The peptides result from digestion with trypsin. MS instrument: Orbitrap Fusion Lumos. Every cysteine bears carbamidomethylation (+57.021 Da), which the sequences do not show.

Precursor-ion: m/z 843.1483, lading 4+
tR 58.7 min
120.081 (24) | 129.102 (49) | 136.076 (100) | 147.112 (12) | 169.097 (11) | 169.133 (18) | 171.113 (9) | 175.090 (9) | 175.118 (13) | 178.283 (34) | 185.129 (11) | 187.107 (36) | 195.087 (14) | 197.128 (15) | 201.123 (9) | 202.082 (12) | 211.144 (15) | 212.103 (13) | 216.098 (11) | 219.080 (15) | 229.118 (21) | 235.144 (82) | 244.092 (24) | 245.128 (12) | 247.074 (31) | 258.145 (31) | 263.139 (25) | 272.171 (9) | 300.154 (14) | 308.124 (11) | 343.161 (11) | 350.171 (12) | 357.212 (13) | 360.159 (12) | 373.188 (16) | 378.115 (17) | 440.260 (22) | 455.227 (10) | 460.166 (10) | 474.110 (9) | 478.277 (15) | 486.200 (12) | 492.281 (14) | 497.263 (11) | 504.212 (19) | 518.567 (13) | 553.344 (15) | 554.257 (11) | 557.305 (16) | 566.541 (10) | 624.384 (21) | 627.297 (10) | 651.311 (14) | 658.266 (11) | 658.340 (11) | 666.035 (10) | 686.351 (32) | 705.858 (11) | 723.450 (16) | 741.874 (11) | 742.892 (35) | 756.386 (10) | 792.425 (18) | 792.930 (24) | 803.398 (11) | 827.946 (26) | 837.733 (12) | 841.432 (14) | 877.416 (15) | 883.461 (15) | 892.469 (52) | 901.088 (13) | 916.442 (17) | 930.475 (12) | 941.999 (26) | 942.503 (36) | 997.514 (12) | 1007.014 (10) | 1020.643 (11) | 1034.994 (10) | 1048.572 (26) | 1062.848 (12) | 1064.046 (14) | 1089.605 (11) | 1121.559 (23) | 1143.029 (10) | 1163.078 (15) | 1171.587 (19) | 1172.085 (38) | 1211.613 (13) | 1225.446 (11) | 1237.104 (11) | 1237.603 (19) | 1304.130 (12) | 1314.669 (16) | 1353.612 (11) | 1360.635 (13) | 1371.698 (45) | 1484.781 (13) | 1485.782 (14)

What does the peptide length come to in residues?
The peptide is 31 residues long.

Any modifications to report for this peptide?
No.

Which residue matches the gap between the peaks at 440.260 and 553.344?
The spacing of 113.084 matches leucine or isoleucine (L/I), whose residue mass is 113.084.

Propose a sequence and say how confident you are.
1. VYSGLMDMMTDNEVEAVIGHEMGHVALGHVK [0.99]

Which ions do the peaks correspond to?
129.102 y_1-H2O | 136.076 imm Y | 147.112 y_1 | 235.144 a_2 | 245.128 b_2-H2O | 258.145 int. SGL | 263.139 b_2 | 300.154 int. VEA | 308.124 int. YSG | 343.161 int. NEV | 350.171 b_3 | 360.159 int. LMD | 378.115 int. MDM | 440.260 y_4 | 460.166 int. TDNE | 553.344 y_5 | 624.384 y_6 | 651.311 b_6 | 686.351 y_13(2+) | 723.450 y_7 | 742.892 y_14(2+) | 792.425 y_15(2+) | 792.930 y_15(2+)+i | 827.946 y_16(2+) | 883.461 y_17-H2O(2+) | 892.469 y_17(2+) | 941.999 y_18(2+) | 942.503 y_18(2+)+i | 997.514 y_19-H2O(2+) | 1048.572 y_10 | 1163.078 y_22-NH3(2+) | 1171.587 y_22(2+) | 1172.085 y_22(2+)+i | 1237.104 y_23(2+) | 1237.603 y_23(2+)+i | 1314.669 y_12 | 1371.698 y_13 | 1484.781 y_14 | 1485.782 y_14+i